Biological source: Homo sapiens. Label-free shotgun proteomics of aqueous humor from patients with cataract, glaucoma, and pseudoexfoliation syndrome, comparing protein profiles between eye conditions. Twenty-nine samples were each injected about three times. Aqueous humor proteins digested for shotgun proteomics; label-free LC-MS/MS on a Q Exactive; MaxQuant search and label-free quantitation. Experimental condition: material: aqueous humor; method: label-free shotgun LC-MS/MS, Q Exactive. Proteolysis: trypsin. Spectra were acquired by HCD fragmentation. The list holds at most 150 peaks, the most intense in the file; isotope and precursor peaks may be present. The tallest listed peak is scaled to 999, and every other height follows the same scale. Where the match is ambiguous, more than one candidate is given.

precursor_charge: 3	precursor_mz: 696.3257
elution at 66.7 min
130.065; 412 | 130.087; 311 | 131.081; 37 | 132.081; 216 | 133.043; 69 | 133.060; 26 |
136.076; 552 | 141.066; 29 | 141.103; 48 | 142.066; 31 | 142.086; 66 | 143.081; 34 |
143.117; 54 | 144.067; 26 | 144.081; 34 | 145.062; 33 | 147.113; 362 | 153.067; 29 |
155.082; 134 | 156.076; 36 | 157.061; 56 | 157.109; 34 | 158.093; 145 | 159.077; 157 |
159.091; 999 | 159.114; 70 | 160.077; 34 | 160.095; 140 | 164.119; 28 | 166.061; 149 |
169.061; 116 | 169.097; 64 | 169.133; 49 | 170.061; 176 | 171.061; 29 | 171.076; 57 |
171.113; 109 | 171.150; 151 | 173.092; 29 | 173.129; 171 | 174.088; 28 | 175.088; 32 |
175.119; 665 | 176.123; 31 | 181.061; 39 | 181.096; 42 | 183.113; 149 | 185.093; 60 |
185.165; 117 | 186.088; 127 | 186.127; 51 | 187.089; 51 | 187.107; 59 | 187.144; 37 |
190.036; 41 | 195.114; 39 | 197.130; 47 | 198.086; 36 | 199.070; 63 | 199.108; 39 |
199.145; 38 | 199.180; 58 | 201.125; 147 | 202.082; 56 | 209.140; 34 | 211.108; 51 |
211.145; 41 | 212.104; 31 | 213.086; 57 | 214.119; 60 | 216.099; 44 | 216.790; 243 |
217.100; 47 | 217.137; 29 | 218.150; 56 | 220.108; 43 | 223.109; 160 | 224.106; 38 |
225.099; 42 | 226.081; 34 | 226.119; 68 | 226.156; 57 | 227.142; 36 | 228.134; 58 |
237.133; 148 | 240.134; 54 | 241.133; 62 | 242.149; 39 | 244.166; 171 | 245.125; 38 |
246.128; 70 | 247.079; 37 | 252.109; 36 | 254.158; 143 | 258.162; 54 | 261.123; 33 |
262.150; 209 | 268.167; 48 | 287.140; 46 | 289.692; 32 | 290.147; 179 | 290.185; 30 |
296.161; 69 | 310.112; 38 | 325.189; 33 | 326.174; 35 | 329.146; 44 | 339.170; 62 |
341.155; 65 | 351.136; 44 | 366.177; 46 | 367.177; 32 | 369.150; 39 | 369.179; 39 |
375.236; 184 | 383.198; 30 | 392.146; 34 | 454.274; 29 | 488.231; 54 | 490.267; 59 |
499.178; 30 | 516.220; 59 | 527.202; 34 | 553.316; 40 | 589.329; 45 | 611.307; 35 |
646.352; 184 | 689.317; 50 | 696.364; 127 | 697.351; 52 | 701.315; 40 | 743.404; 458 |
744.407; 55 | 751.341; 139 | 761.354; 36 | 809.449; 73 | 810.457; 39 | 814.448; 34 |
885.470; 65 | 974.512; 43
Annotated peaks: y1 175.12, y2 262.15, y3 375.24, y4 490.27, y5 589.33, y6 646.35, y7 743.40, y8 814.45, y9 885.47, b2 186.09, y1-H2O 157.11, y2-NH3 245.13, b2-NH3 169.06, a2 158.09, int VGG 214.12, int APG 226.12, int AAP 240.13, int APGV 325.19, int VGGD 329.15, int PGVD 369.18, y1 M+1 176.12, y7 M+1 744.41
Rank 1: GQVGGDVN(+0.98)VEMDAAPGVDLSR
Assignment confidence: 85%
Runners-up: none of these [15%]
Mass error: -4.0 ppm; Backbone bonds with an ion: 10 of 20; Residues whose order the peaks leave open: G1-Q2, V3-D12